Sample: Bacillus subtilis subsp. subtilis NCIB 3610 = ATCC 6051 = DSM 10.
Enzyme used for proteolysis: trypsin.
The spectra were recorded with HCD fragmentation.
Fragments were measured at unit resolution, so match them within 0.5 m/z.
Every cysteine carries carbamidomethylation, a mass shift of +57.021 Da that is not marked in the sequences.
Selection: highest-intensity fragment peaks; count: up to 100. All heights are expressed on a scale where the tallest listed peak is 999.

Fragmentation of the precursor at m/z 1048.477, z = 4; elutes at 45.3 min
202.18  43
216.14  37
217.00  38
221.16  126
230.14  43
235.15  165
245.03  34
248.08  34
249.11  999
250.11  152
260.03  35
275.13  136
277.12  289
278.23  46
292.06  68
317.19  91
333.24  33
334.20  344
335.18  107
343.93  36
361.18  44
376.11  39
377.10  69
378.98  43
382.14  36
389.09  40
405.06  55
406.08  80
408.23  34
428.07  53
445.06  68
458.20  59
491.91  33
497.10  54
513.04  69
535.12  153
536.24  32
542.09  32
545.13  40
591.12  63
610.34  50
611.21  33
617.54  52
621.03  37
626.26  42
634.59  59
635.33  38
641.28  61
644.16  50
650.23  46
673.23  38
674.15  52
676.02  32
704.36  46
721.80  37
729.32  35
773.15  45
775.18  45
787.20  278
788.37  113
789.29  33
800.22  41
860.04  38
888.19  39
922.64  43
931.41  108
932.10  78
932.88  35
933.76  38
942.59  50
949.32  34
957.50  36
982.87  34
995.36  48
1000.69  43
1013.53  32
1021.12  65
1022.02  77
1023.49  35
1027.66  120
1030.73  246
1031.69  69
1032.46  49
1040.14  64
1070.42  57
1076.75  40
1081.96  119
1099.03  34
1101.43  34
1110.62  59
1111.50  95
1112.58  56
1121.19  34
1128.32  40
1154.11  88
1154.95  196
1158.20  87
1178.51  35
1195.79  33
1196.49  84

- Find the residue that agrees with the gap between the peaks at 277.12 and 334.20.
  The residue mass of glycine (G) is 57.02, which matches the gap of 57.08.

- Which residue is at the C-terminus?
  K, lysine.

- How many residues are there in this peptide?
  Residue count: 35.

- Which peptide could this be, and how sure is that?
  1. LYGASNDIDYPHMMIYSCPTPFYADRPIDHDEMKK (confidence 99%)

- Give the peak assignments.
  249.11 = a2, 334.20 = b3, 277.12 = b2, 787.20 = y6, 1030.73 = y17^2, 535.12 = y4, 275.13 = y2, 788.37 = y6 13C, 931.41 = b9-18 or y15^2, 1154.11 = y19^2, 406.08 = y3, 405.06 = b4, 650.23 = y5, 949.32 = b9, 536.24 = y4 13C

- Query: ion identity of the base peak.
  That peak, m/z 249.11, is a2: the first 2 residues (LY), charge 1+, minus CO.

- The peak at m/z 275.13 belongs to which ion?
  Assignment for m/z 275.13: y2, i.e. the last 2 residues (KK), charge 1+.